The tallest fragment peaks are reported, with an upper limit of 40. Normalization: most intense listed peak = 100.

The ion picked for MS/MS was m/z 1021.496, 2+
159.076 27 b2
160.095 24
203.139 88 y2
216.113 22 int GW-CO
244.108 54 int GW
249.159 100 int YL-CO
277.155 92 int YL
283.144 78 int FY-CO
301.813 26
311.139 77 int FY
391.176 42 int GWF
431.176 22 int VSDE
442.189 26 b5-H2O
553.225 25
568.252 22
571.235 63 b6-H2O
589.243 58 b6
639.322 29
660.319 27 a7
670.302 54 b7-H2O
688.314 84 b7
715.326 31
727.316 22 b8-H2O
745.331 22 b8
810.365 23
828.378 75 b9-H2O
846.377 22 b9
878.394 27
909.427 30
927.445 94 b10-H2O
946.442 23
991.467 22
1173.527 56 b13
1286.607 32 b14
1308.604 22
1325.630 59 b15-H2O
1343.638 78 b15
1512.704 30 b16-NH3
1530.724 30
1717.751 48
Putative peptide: TGVSDEVGTVGNGLGWFYLA
Confidence: 0.90
Explained intensity: 79%; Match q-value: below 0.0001; Taxon: Sordaria macrospora; Neutral mass: 2040.977 Da; Specificity: one end was not made by the enzyme; Stretches of unproven order: T1-G2, V3-E6, V10-G13, W16-Y18, L19-A20

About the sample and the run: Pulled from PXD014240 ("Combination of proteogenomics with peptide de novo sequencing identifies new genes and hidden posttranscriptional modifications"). The material is from Sordaria macrospora. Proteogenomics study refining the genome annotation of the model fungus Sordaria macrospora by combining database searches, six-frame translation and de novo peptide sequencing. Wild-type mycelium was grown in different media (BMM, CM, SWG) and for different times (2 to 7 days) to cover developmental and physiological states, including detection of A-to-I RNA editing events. Recorded for this sample: strain: R19027 (wild type); genotype: wild type; genome: PRJNA391581; material: mycelium; time: 7 days; medium: BMM liquid medium; method: trypsin digestion, pH 8. The proteins had been digested by trypsin.